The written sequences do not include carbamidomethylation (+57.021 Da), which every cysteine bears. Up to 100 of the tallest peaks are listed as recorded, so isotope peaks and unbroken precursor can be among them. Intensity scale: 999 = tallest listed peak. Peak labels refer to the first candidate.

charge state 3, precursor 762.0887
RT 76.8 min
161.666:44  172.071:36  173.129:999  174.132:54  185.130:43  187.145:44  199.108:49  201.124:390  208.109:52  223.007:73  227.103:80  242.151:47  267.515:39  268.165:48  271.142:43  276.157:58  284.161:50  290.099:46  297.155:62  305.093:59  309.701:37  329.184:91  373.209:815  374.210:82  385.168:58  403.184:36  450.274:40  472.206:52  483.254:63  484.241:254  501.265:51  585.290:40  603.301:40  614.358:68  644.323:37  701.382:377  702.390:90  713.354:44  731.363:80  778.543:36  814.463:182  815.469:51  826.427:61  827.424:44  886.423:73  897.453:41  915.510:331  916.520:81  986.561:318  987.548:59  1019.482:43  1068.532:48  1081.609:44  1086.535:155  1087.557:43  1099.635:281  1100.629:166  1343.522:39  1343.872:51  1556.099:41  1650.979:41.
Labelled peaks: 276.157 y2+; 373.209 y3+; 501.265 y4+; 614.358 y5+; 701.382 y6+; 814.463 y7+; 915.510 y8+; 986.561 y9+; 1099.635 y10+; 201.124 b2+; 403.184 b4+; 603.301 b6+; 731.363 b7+; 1086.535 b11+; 483.254 y4-H2O+; 484.241 y4-NH3+; 1081.609 y10-H2O+; 385.168 b4-H2O+; 472.206 b5-H2O+; 585.290 b6-H2O+; 713.354 b7-H2O+; 826.427 b8-H2O+; 897.453 b9-H2O+; 1068.532 b11-H2O+; 173.129 a2+; 172.071 internal NG; 185.130 internal IA; 199.108 internal PE-CO; 227.103 internal PE; 242.151 internal IQ; 271.142 internal NGV; 290.099 internal SDS; 329.184 internal SIQ; 174.132 a2+ M+1; 374.210 y3+ M+1; 702.390 y6+ M+1; 815.469 y7+ M+1; 827.424 b8-H2O+ M+1; 916.520 y8+ M+1
Ranking:
* TVSDSIQIANGVLATLSIQPEK 0.99
Modifications: none | Calculated monoisotopic mass: 2283.2322 Da | Explained intensity: 83% | Bond coverage: 14 of 21 | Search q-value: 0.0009 | Protein match: argininosuccinate lyase (SMACR_03590, A0A8S9A7M6) | Position in protein: 344-365 | Organism: Sordaria macrospora

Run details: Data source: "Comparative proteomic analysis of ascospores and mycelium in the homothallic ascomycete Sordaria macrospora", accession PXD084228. The origin of the sample is Sordaria macrospora. Sample conditions: genotype: wild type; medium: SWG medium. Proteins were cut into peptides with trypsin. The fragmentation method was HCD, and the measurements were made on Q Exactive HF.